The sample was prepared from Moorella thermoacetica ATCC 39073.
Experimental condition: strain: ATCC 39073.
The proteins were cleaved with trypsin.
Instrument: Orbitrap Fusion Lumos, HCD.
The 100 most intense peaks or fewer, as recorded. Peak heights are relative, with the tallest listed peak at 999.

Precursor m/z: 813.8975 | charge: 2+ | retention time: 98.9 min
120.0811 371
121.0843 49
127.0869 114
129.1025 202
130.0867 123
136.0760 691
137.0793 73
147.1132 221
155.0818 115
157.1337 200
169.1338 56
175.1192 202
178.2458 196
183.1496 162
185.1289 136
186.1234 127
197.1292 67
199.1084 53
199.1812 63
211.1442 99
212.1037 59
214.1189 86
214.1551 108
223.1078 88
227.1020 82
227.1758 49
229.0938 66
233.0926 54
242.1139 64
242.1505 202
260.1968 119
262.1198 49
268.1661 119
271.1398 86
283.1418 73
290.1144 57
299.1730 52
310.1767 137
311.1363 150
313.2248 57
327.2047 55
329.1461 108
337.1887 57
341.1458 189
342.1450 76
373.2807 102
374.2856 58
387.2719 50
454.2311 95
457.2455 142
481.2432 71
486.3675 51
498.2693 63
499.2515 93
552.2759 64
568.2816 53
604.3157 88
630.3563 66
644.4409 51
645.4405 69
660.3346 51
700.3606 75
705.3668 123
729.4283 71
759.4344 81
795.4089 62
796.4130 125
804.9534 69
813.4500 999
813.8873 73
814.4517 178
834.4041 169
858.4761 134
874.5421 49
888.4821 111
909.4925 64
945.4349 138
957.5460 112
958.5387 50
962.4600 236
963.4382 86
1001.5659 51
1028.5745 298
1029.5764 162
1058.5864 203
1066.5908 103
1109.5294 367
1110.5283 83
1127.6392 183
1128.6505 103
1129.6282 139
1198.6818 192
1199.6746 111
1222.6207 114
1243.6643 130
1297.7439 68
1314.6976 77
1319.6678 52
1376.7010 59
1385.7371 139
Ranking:
1. YSGPLFQETFFYK 0.99
Modifications: none; Chemical formula: C81H107N15O21; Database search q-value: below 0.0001; Protein: DNA polymerase, beta-like region (Moth_1565, Q2RI65); Species: Moorella thermoacetica; Residues whose order the peaks leave open: Y1-S2
Labelled peaks:
mz,ion
147.1132,y1
310.1767,y2
457.2455,y3
604.3157,y4
705.3668,y5
834.4041,y6
962.4600,y7
1109.5294,y8
1222.6207,y9
1319.6678,y10
660.3346,y10^2+
1376.7010,y11
129.1025,y1-H2O
130.0867,y1-NH3
945.4349,y7-NH3
233.0926,b2-H2O
290.1144,b3-H2O
223.1078,a2
242.1139,internal SGP
268.1661,internal GPL
120.0811,Imm-F
136.0760,Imm-Y
121.0843,Imm-F 13C
137.0793,Imm-Y 13C
1110.5283,y8 13C
Probably mixed in: QIAANAGLEGSVIVER (2+), giving y1 175.1192, b2 242.1505, b5 498.2693, y7 759.4344, y8 888.4821, y9 1001.5659, y10 1058.5864, y11 1129.6282, y12 1243.6643, y13 1314.6976, y14 1385.7371